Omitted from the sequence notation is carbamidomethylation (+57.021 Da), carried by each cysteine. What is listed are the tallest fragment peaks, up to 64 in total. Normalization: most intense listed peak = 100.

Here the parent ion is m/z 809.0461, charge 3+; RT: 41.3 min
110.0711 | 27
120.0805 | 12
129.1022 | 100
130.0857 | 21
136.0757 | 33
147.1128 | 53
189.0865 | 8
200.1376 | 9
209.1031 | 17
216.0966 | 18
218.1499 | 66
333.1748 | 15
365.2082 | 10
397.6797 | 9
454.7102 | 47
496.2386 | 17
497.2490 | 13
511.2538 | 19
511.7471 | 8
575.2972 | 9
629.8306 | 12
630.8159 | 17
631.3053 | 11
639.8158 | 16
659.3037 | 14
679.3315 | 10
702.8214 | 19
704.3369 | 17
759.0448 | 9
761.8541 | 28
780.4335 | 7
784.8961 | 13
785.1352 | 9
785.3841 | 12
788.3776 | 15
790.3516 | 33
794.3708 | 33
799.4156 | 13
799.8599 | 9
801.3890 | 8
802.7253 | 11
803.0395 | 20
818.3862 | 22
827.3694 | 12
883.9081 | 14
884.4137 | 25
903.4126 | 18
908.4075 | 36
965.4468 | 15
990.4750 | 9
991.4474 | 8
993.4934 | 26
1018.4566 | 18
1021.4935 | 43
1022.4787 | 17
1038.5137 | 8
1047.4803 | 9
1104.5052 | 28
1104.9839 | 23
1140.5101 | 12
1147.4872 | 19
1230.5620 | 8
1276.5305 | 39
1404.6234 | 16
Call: AHRWQDNIKEEDIMYYDAK 0.99
Formula: C107H157N29O34S
Theoretical neutral mass: 2424.1168 Da
Precursor mass error: -0.2 ppm
Intensity explained: 77%
Bonds covered: 16 of 18
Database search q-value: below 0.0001
Protein: Voltage-dependent calcium channel subunit alpha-2/delta-2 (Cacna2d2, Q6PHS9)
Residues: 150-168
Species: Mus musculus
Annotated peaks: 110.0711 [H immonium]; 129.1022 [y1-H2O]; 130.0857 [y1-NH3]; 136.0757 [Y immonium]; 147.1128 [y1]; 200.1376 [y2-H2O]; 209.1031 [b2]; 218.1499 [y2]; 333.1748 [y3]; 365.2082 [b3]; 454.7102 [b7++]; 496.2386 [y4]; 511.2538 [b8++]; 575.2972 [b9++]; 630.8159 [b10-H2O++]; 631.3053 [b10-NH3++]; 639.8158 [b10++]; 659.3037 [y5]; 679.3315 [b5]; 702.8214 [y11++]; 704.3369 [b11++]; 761.8541 [b12++]; 790.3516 [y6]; 794.3708 [b6]; 803.0395 [precursor-H2O+++]; 818.3862 [b13++]; 883.9081 [b14++]; 884.4137 [b14++ iso1]; 903.4126 [y7]; 908.4075 [b7]; 965.4468 [b15++]; 993.4934 [a8]; 1018.4566 [y8]; 1021.4935 [b8]; 1104.5052 [b17++]; 1147.4872 [y9]; 1276.5305 [y10]; 1404.6234 [y11]

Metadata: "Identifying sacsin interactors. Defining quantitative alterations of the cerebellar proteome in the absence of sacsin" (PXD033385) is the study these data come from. The study's record names Homo sapiens and Mus musculus. Conditions of this sample: strain: C57BL/6; material: cerebellum; genotype: wild type; extract: whole tissue lysate (8 M urea); method: Orbitrap Exploris 480. Digestion enzyme: trypsin. For these spectra the fragmentation method was HCD.